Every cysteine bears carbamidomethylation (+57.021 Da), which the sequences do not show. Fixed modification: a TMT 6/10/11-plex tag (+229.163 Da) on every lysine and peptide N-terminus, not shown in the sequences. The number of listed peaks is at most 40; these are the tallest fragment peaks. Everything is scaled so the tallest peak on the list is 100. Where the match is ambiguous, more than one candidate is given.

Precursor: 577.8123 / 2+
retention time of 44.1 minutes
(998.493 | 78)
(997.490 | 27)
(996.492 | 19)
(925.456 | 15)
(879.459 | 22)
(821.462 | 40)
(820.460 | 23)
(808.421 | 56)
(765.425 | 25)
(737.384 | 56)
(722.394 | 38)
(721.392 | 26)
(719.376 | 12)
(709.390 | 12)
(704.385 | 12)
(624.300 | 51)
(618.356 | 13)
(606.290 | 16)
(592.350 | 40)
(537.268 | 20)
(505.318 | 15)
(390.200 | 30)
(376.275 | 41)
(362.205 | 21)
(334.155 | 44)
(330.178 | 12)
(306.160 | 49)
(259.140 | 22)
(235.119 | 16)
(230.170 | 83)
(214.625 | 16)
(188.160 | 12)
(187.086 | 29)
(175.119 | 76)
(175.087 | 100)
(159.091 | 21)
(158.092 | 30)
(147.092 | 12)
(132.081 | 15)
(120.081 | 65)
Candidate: CFSLAATR (0.99)
Chemical formula: C47[13C]4H84N13[15N]O14S | Error: -1.4 ppm | Observed mass: 1153.610 Da
Explained peaks:
- imm(F), 120.081
- y1-17, 158.092
- y1, 175.119
- tag ion, 230.170
- y2-17, 259.140
- y3-17, 330.178
- a1, 362.205
- b1, 390.200
- b2, 537.268
- b3-18, 606.290
- y6, 618.356
- b3, 624.300
- a4, 709.390
- b4-18, 719.376
- b4, 737.384
- y7, 765.425
- b5, 808.421
- b6, 879.459

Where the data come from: The proteins had been digested by trypsin.